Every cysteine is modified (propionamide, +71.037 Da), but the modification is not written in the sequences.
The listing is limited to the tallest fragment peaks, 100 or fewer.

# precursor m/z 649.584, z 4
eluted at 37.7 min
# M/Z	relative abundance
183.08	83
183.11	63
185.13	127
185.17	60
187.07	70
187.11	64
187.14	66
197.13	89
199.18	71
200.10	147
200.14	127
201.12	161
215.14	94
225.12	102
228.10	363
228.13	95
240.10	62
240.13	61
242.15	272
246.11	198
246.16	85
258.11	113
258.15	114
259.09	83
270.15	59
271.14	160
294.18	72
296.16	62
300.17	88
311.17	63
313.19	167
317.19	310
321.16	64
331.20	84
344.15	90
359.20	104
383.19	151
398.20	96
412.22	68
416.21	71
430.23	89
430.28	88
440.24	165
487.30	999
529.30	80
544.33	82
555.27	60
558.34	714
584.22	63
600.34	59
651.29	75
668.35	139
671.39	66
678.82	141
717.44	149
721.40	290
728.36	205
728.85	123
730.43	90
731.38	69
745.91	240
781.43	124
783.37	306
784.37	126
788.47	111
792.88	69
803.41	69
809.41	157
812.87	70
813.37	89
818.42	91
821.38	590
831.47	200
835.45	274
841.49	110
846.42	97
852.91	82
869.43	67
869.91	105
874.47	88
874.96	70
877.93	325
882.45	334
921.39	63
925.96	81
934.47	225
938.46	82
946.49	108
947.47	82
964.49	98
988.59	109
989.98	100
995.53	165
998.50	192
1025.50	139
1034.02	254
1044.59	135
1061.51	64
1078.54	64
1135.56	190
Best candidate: unassigned

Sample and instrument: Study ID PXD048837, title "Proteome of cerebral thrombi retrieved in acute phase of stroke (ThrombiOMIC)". Sample source (organism): Homo sapiens. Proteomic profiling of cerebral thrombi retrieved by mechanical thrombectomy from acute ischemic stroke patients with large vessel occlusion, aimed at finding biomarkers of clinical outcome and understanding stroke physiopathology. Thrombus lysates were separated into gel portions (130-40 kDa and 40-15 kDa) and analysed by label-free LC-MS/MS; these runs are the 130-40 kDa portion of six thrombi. Sample details: material: cerebral thrombus; clinical group: acute ischemic stroke with large vessel occlusion; treatment: mechanical thrombectomy; extract: gel portion 130-40 kDa, in-gel tryptic digest. Protease for the digest: trypsin. Instrument: Q Exactive, HCD.